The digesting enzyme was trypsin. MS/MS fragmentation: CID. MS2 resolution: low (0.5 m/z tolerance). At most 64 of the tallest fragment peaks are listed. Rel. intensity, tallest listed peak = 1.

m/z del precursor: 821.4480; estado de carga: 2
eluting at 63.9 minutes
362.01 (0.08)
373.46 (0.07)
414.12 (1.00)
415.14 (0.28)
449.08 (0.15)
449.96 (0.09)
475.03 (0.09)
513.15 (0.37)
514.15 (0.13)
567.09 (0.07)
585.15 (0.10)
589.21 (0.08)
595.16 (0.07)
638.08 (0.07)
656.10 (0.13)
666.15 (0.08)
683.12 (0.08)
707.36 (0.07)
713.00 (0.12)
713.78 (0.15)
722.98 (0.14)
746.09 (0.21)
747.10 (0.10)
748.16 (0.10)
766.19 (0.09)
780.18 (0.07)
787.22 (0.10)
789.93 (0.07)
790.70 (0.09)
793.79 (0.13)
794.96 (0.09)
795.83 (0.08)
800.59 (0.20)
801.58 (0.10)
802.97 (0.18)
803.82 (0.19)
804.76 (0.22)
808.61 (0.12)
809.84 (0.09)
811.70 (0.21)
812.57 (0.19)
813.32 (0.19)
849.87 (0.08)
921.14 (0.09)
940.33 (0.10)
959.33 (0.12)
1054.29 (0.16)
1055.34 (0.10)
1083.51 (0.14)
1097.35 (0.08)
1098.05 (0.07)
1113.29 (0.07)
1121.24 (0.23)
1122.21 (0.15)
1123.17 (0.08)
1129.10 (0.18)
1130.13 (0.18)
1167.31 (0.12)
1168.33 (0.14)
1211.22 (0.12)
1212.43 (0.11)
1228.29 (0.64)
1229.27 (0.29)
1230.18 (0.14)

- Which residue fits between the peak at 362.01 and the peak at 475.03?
  Gap of 113.02 observed, consistent with residue mass 113.08 for leucine or isoleucine (L/I).

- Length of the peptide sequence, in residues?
  It has 15 residues.

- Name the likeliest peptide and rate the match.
  M[Oxidation]VDILNEQGIVPGIK [99%]

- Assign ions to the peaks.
  y4 414.12, y5 513.15, y7 683.12, y9 940.33, y10 1054.29, y11 1167.31, b3 362.01, b4 475.03, b8 959.33, b11 1228.29, y4 isotope 415.14, y5 isotope 514.15, y10 isotope 1055.34, b11 isotope 1229.27

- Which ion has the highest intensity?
  m/z: 414.12 | Ion: y4 | Description: the last 4 residues (PGIK), charge 1+

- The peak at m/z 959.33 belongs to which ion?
  The ion b8 gives the peak at m/z 959.33; it corresponds to the first 8 residues (MVDILNEQ), charge 1+.

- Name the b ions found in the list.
  b3, b4, b8 and b11.